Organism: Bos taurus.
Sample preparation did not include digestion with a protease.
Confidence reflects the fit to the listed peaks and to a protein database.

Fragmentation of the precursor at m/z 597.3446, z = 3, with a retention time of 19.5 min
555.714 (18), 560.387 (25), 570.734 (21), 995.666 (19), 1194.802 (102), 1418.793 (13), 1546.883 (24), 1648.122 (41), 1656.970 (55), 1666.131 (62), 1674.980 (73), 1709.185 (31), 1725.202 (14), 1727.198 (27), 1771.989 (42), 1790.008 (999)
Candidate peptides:
1. DKKKKDAGKSAKKDKD, 0.90
Modified residues: none | Calculated mass: 1789.0058 Da | Share of listed intensity explained: 74% | Bonds covered: 4 of 15 | Measured neutral mass: 1789.012 Da | Residues the ladder does not order: K4-K15
Annotation:
555.714 18 ?
560.387 25 ?
570.734 21 ?
995.666 19 ?
1194.802 102 ?
1418.793 13 y13
1546.883 24 y14
1648.122 41 ?
1656.970 55 b15
1666.131 62 ?
1674.980 73 y15
1709.185 31 ?
1725.202 14 ?
1727.198 27 ?
1771.989 42 ?
1790.008 999 precursor